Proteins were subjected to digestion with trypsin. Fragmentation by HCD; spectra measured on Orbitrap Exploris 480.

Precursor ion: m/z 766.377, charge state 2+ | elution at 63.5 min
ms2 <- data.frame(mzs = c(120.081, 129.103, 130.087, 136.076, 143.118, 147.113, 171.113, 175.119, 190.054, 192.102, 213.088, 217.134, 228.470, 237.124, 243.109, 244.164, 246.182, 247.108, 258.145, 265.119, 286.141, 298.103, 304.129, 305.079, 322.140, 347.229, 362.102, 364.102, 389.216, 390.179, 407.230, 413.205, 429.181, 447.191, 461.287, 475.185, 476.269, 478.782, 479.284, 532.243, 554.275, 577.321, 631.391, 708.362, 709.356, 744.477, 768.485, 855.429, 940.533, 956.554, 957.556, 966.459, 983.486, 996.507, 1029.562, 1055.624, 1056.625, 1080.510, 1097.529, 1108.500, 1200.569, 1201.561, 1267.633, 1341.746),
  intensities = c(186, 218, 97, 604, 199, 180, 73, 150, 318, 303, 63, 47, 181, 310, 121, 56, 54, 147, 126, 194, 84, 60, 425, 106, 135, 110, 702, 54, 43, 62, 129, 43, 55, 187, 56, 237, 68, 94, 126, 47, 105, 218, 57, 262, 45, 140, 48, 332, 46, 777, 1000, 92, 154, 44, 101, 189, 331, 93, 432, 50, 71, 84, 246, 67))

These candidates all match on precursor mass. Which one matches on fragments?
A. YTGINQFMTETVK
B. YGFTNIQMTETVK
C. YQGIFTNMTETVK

Answer: A (YTGINQFMTETVK). Matches (b and y ions) = 12 for A, 6 for B and 6 for C.

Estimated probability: 99%
Assigned peaks: 136.076 (imm. Y); 1097.529 (y9); 304.129 (b3-H2O); 855.429 (y7); 237.124 (a2); 708.362 (y6); 1267.633 (y11); 129.103 (y1-H2O); 577.321 (y5); 265.119 (b2); 120.081 (imm. F); 147.113 (y1); 983.486 (y8); 247.108 (b2-H2O); 322.140 (b3); 347.229 (y3); 130.087 (y1-NH3); 1080.510 (y9-NH3); 966.459 (y8-NH3); 476.269 (y4); 390.179 (internal NQF); 246.182 (y2); 532.243 (b5-NH3)